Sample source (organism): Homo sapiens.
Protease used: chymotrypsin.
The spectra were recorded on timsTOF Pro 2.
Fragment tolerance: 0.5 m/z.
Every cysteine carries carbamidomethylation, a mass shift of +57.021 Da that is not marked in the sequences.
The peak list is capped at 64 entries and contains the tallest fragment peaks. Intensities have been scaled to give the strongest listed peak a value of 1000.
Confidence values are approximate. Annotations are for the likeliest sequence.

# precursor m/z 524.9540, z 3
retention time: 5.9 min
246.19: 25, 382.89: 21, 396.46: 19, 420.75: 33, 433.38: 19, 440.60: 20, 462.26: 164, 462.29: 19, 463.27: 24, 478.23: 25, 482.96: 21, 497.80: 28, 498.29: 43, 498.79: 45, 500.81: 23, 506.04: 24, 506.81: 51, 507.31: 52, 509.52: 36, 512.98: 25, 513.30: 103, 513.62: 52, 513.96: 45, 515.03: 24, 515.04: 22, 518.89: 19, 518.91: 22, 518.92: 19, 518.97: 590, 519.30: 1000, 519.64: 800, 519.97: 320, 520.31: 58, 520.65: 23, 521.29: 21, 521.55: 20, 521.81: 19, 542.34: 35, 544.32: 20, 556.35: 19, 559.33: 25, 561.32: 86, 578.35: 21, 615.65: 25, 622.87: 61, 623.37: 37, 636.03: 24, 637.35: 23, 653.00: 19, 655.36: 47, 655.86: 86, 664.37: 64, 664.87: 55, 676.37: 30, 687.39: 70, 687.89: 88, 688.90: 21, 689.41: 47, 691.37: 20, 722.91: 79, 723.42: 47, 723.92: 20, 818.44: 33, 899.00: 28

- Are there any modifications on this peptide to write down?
  No modification to report.

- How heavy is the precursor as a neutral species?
  Neutral mass: 1571.840 Da; formula: (m/z − 1.00728) × 3.

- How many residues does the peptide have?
  Number of residues: 14.

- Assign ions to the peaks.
    246.19 y2
  462.26 y4
  561.32 y5
  689.41 y6
  818.44 y7
  519.30 p-H2O³⁺

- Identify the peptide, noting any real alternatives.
  QAEKRAAEKVSEAR - 0.99

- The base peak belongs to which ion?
  m/z 519.30: p-H2O³⁺, the whole peptide after loss of water.

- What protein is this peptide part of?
  V-type proton ATPase subunit G 1 (ATP6V1G1, O75348), residues 13 to 26.